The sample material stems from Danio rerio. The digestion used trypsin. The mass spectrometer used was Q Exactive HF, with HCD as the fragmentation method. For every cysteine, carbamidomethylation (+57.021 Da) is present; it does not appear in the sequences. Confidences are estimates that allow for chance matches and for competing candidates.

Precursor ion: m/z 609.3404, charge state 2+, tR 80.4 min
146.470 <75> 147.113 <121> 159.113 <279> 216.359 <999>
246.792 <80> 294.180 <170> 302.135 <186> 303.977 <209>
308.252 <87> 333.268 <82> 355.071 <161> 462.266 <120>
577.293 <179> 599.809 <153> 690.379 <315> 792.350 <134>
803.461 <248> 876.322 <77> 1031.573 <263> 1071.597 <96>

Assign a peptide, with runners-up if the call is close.
SVDLLLDSSLR [0.99]

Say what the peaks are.
a2 (159.113) | b3 (302.135) | y4 (462.266) | y5 (577.293) | y6 (690.379) | y7 (803.461) | y9 (1031.573)

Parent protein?
Mitochondrial fission process protein 1 (mtfp1, Q6PCS6), residues 145 to 155.